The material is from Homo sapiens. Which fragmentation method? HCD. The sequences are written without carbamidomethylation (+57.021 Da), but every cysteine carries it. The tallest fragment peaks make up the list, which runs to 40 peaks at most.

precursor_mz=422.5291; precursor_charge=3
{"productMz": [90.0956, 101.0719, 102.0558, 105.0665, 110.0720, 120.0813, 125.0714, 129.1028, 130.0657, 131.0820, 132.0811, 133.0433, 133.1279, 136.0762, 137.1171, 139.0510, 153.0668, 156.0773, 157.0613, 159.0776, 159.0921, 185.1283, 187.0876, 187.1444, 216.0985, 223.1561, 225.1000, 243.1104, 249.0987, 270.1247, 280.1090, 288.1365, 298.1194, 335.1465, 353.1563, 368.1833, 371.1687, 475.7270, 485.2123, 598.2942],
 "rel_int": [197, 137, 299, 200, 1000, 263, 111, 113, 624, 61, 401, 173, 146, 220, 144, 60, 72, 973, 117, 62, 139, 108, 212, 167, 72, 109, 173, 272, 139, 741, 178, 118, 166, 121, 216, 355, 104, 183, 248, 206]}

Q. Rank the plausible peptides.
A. EWSQHINGASH [very high]

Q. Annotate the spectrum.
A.
  110.0720 imm(H)
  156.0773 y(1)
  368.1833 y(7)^2
  102.0558 a(1)
  243.1104 y(2)
  485.2123 y(5)
  353.1563 y(4)-H2O
  598.2942 y(6)
  475.7270 y(9)^2
  225.1000 y(2)-H2O
  298.1194 b(2)-H2O
  159.0921 imm(W)
  101.0719 imm(Q)
  288.1365 a(2)
  371.1687 y(4)
  216.0985 int. SQ
  159.0776 int. AS
  131.0820 int. AS-CO

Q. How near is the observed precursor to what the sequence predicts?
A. That is an error of +5.5 ppm, since the calculated m/z is 422.5268.

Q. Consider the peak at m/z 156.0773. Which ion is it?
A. The peak at m/z 156.0773 is y(1): the last residue (H), charge 1+.

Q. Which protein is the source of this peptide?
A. Matrin-3 (MATR3, P43243), residues 305 to 315.